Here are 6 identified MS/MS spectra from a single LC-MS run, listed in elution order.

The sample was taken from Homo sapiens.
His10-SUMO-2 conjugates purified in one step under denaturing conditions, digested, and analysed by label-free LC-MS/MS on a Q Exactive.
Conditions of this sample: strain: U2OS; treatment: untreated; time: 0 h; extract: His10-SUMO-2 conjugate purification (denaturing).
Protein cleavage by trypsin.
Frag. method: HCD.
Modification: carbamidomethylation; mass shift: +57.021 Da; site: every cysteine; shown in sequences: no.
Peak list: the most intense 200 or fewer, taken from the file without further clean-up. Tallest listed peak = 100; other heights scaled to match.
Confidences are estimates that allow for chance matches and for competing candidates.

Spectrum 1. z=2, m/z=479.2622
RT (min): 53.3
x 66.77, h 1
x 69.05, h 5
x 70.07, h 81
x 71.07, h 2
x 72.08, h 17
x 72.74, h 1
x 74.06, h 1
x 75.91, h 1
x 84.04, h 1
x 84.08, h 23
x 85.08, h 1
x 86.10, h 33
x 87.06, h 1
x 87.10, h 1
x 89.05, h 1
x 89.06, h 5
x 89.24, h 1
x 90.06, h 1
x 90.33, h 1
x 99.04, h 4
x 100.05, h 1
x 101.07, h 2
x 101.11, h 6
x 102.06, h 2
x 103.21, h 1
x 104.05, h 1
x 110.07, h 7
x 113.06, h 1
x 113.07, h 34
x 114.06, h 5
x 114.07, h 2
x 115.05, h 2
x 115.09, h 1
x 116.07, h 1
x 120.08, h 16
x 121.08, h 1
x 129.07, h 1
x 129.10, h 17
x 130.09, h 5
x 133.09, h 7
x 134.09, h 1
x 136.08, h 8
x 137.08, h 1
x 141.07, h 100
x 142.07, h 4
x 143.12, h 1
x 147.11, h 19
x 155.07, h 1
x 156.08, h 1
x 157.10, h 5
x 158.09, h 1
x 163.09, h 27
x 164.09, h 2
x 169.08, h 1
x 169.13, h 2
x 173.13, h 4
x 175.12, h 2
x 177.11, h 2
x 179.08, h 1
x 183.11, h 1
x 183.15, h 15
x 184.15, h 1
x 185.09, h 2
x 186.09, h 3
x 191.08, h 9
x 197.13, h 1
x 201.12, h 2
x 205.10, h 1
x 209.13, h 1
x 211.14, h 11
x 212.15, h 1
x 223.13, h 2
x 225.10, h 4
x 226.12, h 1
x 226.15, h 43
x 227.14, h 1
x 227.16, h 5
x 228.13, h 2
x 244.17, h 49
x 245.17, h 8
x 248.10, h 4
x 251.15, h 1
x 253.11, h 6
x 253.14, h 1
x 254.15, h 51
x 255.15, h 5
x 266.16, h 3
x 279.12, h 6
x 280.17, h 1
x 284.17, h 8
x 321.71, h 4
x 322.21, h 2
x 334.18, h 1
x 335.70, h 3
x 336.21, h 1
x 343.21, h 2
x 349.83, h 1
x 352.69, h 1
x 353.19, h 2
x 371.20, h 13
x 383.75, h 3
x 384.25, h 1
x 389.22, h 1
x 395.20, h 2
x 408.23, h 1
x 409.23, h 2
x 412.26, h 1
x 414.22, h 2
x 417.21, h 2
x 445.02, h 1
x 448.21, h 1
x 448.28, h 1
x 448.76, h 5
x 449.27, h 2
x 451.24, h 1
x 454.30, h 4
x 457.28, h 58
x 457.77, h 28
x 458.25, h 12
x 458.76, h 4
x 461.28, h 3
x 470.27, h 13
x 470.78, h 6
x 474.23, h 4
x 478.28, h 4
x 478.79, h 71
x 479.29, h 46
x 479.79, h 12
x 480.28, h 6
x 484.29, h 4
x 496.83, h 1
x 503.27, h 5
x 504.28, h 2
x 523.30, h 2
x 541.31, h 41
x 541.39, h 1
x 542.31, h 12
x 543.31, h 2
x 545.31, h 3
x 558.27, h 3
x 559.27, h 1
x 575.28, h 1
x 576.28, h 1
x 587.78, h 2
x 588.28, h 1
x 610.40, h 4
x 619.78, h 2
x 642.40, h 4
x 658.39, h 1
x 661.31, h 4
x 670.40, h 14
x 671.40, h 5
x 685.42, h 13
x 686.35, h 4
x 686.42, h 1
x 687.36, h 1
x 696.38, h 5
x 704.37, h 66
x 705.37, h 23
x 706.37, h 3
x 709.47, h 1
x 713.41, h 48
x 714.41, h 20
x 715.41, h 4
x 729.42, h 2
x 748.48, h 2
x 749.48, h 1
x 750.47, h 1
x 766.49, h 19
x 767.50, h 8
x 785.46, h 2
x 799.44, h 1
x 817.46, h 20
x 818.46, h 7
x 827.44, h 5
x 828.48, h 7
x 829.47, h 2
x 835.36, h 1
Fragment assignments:
- 147.11: y1
- 284.17: y2
- 371.20: y3
- 484.29: y4
- 541.31: y5
- 704.37: y6
- 352.69: y6++
- 817.46: y7
- 409.23: y7++
- 141.07: b1
- 254.15: b2
- 417.21: b3
- 474.23: b4
- 129.10: y1-H2O
- 130.09: y1-NH3
- 266.16: y2-H2O
- 353.19: y3-H2O
- 523.30: y5-H2O
- 799.44: y7-H2O
- 113.07: a1
- 226.15: a2
- 389.22: a3
- 173.13: int IS-CO
- 183.11: int IS-H2O
- 201.12: int IS
- 225.10: int SH
- 334.18: int LYG
- 395.20: int GISH
- 70.07: immonium P
- 84.08: immonium K-NH3
- 86.10: immonium L/I
- 101.11: immonium K
- 110.07: immonium H
- 136.08: immonium Y
- 71.07: immonium P isotope
- 85.08: immonium K-NH3 isotope
- 87.10: immonium L/I isotope
- 114.07: a1 isotope
- 137.08: immonium Y isotope
- 142.07: b1 isotope
- 227.16: a2 isotope
- 255.15: b2 isotope
- 542.31: y5 isotope
- 543.31: y5 2nd isotope
- 705.37: y6 isotope
- 706.37: y6 2nd isotope
- 818.46: y7 isotope
Candidates:
  [+43.0058]-PLYGISHK (0.99)

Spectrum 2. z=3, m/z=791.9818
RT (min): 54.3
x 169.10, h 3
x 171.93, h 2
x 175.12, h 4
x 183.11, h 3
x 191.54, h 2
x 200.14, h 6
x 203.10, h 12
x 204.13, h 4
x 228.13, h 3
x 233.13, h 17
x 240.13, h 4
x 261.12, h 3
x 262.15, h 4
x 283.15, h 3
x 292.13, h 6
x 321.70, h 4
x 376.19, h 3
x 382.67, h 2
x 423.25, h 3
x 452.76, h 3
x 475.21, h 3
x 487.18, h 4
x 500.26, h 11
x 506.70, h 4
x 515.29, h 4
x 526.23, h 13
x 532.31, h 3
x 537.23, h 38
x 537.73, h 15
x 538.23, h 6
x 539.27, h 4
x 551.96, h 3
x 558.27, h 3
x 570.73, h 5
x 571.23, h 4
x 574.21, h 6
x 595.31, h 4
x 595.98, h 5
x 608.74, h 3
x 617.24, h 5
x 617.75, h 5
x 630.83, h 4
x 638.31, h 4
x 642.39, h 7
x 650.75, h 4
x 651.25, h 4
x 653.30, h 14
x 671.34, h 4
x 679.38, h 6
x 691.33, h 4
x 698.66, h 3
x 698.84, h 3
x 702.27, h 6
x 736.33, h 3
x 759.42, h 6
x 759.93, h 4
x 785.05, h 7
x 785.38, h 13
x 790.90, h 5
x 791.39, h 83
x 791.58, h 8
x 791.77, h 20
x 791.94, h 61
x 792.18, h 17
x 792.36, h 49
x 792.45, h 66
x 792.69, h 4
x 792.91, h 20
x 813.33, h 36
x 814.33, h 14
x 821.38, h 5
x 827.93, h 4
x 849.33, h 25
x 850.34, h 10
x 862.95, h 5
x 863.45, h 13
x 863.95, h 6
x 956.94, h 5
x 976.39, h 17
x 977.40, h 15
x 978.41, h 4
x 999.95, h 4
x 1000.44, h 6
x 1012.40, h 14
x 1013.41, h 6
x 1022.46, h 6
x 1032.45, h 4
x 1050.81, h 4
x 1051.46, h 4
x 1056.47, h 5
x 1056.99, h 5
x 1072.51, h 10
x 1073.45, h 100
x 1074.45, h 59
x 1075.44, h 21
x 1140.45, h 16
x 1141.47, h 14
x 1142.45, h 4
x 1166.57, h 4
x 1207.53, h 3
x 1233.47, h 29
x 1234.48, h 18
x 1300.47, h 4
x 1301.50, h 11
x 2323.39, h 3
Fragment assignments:
- 175.12: y1
- 262.15: y2
- 376.19: y3
- 539.27: y4
- 653.30: y5
- 813.33: y6
- 976.39: y7
- 1073.45: y8
- 537.23: y8++
- 1233.47: y9
- 617.24: y9++
- 574.21: b4
- 702.27: b5
- 849.33: b6
- 1012.40: b7
- 506.70: b7++
- 1140.45: b8
- 570.73: b8++
- 1300.47: b9
- 650.75: b9++
- 261.12: y4-H2O++
- 608.74: y9-NH3++
- 292.13: int YQ
- 537.73: y8++ isotope
- 538.23: y8++ 2nd isotope
- 571.23: b8++ isotope
- 651.25: b9++ isotope
- 814.33: y6 isotope
- 850.34: b6 isotope
- 977.40: y7 isotope
- 1013.41: b7 isotope
- 1074.45: y8 isotope
- 1075.44: y8 2nd isotope
- 1234.48: y9 isotope
Candidates:
  FCHEQFYQCPYCNYNSR selected as M+1 (0.90)

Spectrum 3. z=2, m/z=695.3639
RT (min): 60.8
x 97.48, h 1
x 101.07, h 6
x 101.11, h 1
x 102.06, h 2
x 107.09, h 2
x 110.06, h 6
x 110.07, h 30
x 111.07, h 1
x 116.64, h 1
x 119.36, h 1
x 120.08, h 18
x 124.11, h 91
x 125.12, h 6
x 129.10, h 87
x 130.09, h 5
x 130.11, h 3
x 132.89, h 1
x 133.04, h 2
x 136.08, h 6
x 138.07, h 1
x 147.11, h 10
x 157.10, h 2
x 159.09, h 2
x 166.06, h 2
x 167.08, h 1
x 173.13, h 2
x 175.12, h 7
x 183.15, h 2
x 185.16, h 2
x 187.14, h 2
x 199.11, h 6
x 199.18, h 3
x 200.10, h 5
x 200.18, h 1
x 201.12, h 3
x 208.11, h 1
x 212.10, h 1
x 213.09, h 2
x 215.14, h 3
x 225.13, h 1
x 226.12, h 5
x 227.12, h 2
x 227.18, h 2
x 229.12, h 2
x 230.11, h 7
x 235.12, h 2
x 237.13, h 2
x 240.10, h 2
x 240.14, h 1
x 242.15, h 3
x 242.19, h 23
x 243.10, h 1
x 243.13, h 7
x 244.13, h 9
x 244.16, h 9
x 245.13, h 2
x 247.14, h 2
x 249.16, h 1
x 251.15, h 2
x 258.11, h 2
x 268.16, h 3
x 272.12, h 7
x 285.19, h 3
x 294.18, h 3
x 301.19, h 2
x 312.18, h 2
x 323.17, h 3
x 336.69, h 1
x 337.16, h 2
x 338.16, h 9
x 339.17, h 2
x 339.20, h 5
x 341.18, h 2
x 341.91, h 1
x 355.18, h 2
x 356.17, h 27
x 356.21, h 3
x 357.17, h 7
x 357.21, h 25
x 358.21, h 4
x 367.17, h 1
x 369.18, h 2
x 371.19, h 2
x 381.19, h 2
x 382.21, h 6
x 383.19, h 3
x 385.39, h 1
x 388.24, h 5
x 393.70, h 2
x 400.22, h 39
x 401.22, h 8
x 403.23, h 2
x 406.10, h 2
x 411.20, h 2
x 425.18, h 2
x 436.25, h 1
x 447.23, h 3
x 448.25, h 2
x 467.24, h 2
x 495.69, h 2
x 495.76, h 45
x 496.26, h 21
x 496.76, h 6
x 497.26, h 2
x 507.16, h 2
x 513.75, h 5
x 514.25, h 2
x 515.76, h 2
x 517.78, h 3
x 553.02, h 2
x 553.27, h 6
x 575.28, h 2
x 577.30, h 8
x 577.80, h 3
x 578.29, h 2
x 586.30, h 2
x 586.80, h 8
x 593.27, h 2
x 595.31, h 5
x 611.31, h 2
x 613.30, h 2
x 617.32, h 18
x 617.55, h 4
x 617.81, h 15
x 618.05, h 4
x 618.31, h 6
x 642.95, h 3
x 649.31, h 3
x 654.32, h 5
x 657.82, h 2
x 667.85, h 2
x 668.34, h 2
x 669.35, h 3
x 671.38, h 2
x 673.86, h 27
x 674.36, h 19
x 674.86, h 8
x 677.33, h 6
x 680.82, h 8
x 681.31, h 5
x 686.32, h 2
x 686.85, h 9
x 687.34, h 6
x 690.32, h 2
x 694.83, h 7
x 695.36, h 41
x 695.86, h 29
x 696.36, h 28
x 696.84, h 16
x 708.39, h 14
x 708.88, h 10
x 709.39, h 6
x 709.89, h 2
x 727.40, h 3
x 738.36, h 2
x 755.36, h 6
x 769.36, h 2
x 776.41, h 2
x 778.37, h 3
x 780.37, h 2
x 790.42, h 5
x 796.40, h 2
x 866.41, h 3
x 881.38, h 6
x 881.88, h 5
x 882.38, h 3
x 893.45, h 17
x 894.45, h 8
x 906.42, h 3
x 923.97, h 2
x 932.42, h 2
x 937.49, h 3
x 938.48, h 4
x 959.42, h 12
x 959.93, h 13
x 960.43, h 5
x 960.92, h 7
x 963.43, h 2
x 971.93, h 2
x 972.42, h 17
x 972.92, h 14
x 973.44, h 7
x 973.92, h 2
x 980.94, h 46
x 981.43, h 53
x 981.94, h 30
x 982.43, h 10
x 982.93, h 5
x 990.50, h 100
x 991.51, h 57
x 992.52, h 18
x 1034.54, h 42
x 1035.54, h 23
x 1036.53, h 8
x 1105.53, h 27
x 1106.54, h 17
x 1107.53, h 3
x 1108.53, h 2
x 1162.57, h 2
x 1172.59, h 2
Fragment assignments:
- 147.11: y1
- 244.16: y2
- 301.19: y3
- 448.25: y4
- 611.31: y5
- 668.34: y6
- 796.40: y7
- 893.45: y8
- 447.23: y8++
- 990.50: y9
- 495.76: y9++
- 1105.53: y10
- 553.27: y10++
- 617.32: y11++
- 157.10: b1
- 285.19: b2
- 400.22: b3
- 130.09: y1-NH3
- 268.16: b2-NH3
- 382.21: b3-H2O
- 383.19: b3-NH3
- 577.30: b5-NH3
- 613.30: b11-H2O++
- 129.10: a1
- 686.85: parent-NH3++
- 695.36: parent++
- 323.17: int PPQ
- 341.18: int KDP
- 690.32: int PPQGYF
- 101.07: immonium Q
- 101.11: immonium K
- 120.08: immonium F
- 136.08: immonium Y
- 130.11: a1 isotope
- 401.22: b3 isotope
- 496.26: y9++ isotope
- 496.76: y9++ 2nd isotope
- 497.26: y9++ 3rd isotope
- 695.86: parent++ isotope
- 696.36: parent++ 2nd isotope
- 991.51: y9 isotope
- 992.52: y9 2nd isotope
- 1106.54: y10 isotope
Candidates:
  [+43.0058]-LKDPPQGYFGPK (0.99)

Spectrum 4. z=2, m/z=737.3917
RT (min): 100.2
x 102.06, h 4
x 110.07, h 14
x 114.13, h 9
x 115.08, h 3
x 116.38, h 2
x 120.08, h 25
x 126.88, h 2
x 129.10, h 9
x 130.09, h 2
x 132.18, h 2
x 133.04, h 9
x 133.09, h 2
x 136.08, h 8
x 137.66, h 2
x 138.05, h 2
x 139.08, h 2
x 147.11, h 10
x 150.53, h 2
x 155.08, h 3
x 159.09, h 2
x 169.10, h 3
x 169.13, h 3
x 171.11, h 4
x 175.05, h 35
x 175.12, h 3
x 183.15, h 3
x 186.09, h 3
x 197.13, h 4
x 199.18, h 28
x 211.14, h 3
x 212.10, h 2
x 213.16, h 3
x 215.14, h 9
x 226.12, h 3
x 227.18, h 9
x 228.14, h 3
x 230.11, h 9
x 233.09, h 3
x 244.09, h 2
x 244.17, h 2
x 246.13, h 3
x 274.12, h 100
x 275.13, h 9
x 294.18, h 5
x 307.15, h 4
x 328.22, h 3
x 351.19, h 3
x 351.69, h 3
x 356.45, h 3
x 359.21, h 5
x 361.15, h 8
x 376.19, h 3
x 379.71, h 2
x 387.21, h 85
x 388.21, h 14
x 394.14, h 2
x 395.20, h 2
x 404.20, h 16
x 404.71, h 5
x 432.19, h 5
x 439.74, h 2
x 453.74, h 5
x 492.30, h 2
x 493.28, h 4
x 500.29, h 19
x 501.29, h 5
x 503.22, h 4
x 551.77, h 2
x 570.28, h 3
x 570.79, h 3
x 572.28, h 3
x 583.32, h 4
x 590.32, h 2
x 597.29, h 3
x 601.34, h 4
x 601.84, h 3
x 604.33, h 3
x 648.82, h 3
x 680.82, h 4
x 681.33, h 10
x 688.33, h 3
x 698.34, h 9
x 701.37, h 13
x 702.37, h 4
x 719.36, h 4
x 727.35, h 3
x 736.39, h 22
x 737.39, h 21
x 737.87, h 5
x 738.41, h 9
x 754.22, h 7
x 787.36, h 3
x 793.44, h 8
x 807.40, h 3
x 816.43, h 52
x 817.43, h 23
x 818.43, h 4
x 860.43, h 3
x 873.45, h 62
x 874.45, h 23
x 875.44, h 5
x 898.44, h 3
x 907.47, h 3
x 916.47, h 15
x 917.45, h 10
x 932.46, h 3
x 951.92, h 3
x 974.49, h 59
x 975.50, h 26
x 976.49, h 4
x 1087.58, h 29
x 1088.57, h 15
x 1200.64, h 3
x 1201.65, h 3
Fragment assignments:
- 147.11: y1
- 294.18: y2
- 493.28: y4
- 816.43: y7
- 873.45: y8
- 974.49: y9
- 1087.58: y10
- 175.05: b1
- 274.12: b2
- 387.21: b3
- 500.29: b4
- 601.34: b5
- 129.10: y1-H2O
- 130.09: y1-NH3
- 701.37: y6-H2O
- 246.13: a2
- 359.21: a3
- 737.39: parent++
- 155.08: int GP
- 197.13: int IT-H2O
- 199.18: int II-CO
- 213.16: int VI
- 215.14: int IT
- 227.18: int II
- 328.22: int IIT
- 102.06: immonium E
- 120.08: immonium F
- 275.13: b2 isotope
- 388.21: b3 isotope
- 501.29: b4 isotope
- 702.37: y6-H2O isotope
- 817.43: y7 isotope
- 818.43: y7 2nd isotope
- 874.45: y8 isotope
- 975.50: y9 isotope
- 976.49: y9 2nd isotope
Candidates:
  [+43.0058]-MVIITGPPEAQFK (0.99)

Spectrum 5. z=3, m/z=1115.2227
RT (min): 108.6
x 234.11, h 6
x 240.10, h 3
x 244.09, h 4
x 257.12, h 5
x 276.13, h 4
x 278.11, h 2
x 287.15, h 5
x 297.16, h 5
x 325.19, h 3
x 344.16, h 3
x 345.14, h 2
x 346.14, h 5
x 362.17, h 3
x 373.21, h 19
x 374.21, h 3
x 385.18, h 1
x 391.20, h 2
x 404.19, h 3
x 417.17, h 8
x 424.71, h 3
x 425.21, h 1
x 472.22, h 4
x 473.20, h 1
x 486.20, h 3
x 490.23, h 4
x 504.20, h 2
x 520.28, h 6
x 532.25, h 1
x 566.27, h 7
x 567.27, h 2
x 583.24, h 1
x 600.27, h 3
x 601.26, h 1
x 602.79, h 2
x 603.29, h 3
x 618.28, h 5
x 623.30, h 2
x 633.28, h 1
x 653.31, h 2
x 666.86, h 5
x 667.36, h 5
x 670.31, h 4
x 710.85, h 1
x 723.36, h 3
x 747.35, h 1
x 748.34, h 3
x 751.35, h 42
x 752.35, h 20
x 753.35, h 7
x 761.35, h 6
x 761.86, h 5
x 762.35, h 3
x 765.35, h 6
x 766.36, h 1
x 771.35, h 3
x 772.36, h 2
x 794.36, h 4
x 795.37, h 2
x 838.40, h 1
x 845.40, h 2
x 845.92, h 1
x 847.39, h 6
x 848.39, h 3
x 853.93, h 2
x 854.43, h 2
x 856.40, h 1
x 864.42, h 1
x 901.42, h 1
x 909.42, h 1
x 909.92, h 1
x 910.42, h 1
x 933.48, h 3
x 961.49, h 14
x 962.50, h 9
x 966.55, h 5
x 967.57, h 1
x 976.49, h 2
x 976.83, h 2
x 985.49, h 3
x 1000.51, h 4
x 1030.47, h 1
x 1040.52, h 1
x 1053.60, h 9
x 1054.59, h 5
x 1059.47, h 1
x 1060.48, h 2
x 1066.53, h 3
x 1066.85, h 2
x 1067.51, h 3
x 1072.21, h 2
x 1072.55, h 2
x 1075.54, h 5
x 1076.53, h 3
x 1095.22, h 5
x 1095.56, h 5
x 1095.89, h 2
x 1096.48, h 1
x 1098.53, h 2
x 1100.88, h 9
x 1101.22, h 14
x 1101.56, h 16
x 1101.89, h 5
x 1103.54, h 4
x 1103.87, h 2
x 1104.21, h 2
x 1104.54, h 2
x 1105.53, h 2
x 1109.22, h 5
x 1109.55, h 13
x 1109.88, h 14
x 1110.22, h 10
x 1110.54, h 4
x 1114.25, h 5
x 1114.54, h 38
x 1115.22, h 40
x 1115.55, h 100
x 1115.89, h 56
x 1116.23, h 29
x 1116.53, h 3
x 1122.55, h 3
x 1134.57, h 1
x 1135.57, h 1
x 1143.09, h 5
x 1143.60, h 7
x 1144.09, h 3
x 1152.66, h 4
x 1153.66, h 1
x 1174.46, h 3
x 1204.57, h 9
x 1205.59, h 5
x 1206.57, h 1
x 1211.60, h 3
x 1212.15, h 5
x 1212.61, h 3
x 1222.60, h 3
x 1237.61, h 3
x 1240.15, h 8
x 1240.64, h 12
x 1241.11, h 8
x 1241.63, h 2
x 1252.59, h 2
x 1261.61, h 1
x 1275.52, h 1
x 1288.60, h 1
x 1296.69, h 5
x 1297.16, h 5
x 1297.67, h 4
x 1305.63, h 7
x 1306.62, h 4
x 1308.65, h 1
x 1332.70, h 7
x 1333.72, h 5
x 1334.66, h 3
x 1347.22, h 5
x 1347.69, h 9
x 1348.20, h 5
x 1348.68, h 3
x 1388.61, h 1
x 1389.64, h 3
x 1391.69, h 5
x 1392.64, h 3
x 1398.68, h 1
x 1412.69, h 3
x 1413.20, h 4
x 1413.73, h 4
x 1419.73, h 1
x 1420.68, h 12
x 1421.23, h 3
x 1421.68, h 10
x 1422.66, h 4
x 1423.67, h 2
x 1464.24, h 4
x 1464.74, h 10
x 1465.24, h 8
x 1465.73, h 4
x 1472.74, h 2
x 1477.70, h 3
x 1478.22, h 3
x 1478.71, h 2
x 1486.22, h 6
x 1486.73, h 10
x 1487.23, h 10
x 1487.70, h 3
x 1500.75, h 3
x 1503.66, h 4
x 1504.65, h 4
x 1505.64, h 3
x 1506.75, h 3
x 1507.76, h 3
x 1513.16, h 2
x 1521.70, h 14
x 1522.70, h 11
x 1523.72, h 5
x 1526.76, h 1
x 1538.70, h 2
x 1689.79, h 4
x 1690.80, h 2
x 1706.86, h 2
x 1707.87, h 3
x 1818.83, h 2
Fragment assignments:
- 373.21: y3
- 520.28: y4
- 985.49: y8
- 1122.55: y9
- 1332.70: y11
- 666.86: y11++
- 1419.73: y12
- 1506.75: y13
- 1706.86: y15
- 853.93: y15++
- 1143.09: y20++
- 1211.60: y21++
- 1240.15: y22++
- 1296.69: y23++
- 1347.22: y24++
- 1464.24: y26++
- 346.14: b3
- 417.17: b4
- 504.20: b5
- 1059.47: b10
- 1538.70: b14
- 1305.63: b24++
- 1412.69: b26++
- 1486.22: b27++
- 1105.53: y9-NH3
- 1134.57: y20-NH3++
- 486.20: b5-H2O
- 847.39: b8-H2O
- 1521.70: b14-NH3
- 761.35: b14-NH3++
- 1477.70: b27-NH3++
- 1109.22: parent-H2O+++
- 1109.55: parent-NH3+++
- 1115.22: parent+++
- 374.21: y3 isotope
- 667.36: y11++ isotope
- 761.86: b14-NH3++ isotope
- 848.39: b8-H2O isotope
- 854.43: y15++ isotope
- 1060.48: b10 isotope
- 1109.88: parent-NH3+++ isotope
- 1110.22: parent-NH3+++ 2nd isotope
- 1110.54: parent-NH3+++ 3rd isotope
- 1115.55: parent+++ isotope
- 1115.89: parent+++ 2nd isotope
- 1116.23: parent+++ 3rd isotope
- 1143.60: y20++ isotope
- 1413.20: b26++ isotope
- 1464.74: y26++ isotope
- 1465.24: y26++ 2nd isotope
- 1486.73: b27++ isotope
- 1487.23: b27++ 2nd isotope
- 1507.76: y13 isotope
- 1522.70: b14-NH3 isotope
Candidates:
  [+43.0058]-STNASFTLGHGFQFVSLSSPLHNHTLFPEK (0.99)

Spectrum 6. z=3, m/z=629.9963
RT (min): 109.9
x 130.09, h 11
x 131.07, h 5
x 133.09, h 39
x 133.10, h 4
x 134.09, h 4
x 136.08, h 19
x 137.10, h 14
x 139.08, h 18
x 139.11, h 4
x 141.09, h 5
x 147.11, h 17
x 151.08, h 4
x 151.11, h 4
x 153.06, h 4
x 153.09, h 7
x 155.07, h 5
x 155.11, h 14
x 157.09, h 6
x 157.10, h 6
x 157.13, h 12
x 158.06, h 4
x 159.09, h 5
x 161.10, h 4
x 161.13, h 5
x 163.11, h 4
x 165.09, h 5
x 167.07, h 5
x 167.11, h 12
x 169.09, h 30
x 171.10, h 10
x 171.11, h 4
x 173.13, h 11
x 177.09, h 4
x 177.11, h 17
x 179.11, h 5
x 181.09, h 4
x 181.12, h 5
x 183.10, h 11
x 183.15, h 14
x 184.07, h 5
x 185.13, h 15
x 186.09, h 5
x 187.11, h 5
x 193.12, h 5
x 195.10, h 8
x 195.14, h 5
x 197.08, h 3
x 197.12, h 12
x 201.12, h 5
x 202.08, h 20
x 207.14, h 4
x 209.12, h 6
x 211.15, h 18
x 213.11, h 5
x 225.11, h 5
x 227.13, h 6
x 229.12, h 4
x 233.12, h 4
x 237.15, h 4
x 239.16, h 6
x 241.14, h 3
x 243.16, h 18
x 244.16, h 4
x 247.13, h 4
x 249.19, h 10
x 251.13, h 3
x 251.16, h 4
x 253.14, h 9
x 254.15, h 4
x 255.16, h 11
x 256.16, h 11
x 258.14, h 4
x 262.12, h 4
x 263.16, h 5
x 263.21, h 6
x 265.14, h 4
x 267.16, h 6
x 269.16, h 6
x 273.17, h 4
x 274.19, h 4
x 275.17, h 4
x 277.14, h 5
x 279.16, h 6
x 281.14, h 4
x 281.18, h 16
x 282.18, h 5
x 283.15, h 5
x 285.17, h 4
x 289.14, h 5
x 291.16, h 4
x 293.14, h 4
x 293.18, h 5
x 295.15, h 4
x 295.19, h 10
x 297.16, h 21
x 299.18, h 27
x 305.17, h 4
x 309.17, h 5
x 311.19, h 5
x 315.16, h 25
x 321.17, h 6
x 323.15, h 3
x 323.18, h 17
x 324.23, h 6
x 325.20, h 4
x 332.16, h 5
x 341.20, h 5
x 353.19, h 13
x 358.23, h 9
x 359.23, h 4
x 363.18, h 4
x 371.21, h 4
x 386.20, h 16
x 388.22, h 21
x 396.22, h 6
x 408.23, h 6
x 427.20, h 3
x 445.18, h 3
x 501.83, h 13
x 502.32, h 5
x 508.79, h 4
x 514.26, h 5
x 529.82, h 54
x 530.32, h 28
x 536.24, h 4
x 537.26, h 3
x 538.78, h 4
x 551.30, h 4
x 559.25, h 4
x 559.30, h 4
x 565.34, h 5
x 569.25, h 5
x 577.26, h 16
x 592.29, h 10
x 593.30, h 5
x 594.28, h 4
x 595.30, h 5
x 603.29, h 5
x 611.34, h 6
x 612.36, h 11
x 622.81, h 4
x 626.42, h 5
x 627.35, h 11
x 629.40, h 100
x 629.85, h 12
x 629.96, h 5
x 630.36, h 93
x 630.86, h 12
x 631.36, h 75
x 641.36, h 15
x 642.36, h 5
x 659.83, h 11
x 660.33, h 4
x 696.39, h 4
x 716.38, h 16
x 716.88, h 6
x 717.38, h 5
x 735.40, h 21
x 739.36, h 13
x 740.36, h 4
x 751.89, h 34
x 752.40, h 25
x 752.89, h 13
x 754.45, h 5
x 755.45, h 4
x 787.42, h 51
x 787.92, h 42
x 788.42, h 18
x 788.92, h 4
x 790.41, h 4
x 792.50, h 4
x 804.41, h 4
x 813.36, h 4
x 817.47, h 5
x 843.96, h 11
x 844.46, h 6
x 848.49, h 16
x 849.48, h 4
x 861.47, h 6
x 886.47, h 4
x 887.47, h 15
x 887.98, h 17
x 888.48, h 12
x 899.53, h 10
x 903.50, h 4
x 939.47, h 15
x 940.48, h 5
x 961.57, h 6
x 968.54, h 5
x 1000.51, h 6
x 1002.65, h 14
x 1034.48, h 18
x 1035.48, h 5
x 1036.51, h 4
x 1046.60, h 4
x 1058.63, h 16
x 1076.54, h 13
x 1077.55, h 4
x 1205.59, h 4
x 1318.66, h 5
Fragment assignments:
- 147.11: y1
- 275.17: y2
- 592.29: y5
- 739.36: y6
- 939.47: y8
- 1076.54: y9
- 538.78: y9++
- 1205.59: y10
- 603.29: y10++
- 1318.66: y11
- 659.83: y11++
- 716.38: y12++
- 751.89: y13++
- 787.42: y14++
- 843.96: y15++
- 887.47: y16++
- 202.08: b2
- 315.16: b3
- 386.20: b4
- 130.09: y1-NH3
- 258.14: y2-NH3
- 594.28: y10-H2O++
- 184.07: b2-H2O
- 297.16: b3-H2O
- 256.16: int LAA
- 593.30: y5 isotope
- 660.33: y11++ isotope
- 716.88: y12++ isotope
- 717.38: y12++ 2nd isotope
- 752.40: y13++ isotope
- 787.92: y14++ isotope
- 788.42: y14++ 2nd isotope
- 788.92: y14++ 3rd isotope
- 844.46: y15++ isotope
- 887.98: y16++ isotope
- 888.48: y16++ 2nd isotope
- 940.48: y8 isotope
Candidates:
  [+43.0058]-ASLAAILEHSLFSTEQK (0.99)